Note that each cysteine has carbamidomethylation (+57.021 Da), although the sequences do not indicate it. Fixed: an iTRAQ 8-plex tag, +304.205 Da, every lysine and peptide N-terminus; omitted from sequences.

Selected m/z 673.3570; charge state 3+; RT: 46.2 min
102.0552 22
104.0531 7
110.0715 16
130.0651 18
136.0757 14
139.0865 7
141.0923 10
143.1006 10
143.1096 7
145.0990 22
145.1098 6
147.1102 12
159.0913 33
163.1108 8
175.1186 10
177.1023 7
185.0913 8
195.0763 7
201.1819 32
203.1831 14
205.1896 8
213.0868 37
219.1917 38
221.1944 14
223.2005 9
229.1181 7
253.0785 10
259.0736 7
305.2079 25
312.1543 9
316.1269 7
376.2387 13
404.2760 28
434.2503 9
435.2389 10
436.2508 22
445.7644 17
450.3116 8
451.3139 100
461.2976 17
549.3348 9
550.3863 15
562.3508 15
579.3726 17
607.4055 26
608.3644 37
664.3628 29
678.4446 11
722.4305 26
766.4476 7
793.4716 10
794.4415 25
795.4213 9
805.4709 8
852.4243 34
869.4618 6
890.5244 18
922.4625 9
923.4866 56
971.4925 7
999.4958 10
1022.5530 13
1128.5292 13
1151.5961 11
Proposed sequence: MIDMGFEPDVQK
How sure: 99%
Competing matches: nothing close
Calculated monoisotopic mass: 2017.0474 Da; Bond coverage: 10 of 11; Observed mass: 2017.049 Da; Order taken from the database: M4-G5
Ion assignments: y1 451.3139; y2 579.3726; y3 678.4446; y4 793.4716; y5 890.5244; y5(2+) 445.7644; b1 436.2508; b2 549.3348; b3 664.3628; b5 852.4243; b6 999.4958; b7 1128.5292; y2-NH3 562.3508; a6 971.4925; internal-PDV 312.1543; immonium E 102.0552; immonium M 104.0531

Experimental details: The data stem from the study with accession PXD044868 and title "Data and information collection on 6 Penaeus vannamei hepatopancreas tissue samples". The sample originates from Penaeus vannamei. Recorded for this sample: material: hepatopancreas; treatment: white spot syndrome virus infection; time: 12 h post infection. Peptides were produced with trypsin as the protease. The data come from Q Exactive HF.